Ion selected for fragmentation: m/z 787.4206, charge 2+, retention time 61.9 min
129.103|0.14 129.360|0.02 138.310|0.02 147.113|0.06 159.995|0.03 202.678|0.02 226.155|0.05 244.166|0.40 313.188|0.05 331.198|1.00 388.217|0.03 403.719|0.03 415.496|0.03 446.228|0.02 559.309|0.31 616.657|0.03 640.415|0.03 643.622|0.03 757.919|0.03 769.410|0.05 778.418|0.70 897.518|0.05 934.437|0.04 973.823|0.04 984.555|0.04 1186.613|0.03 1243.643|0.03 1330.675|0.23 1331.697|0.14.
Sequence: GRTVIIEQSW(+15.99)GSPK (confidence 0.90)
Modified residues: oxidation on W10 | Mass error: +0.4 ppm | Share of listed intensity explained: 78% | Backbone bonds with an ion: 7 of 13 | Source protein: 60 kDa heat shock protein, mitochondrial (Hspd1, P63038) | Taxon: Mus musculus | Order not shown by the fragments: G1-I6, E7-Q8
Ion assignments: 147.11: y_1, 244.17: y_2, 331.20: y_3, 388.22: y_4, 934.44: y_8, 640.42: b_6, 897.52: b_8, 984.56: b_9, 1186.61: b_10, 1243.64: b_11, 1330.68: b_12, 129.10: y_1-H2O, 226.16: y_2-H2O, 313.19: y_3-H2O, 778.42: parent-H2O^2

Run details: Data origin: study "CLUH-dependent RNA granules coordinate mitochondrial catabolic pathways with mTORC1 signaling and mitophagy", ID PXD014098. The sample comes from Mus musculus. Recorded for this sample: material: primary hepatocytes; genotype: liver-specific Cluh knockout. The peptides result from digestion with trypsin. Instrument and fragmentation method: Q Exactive, HCD.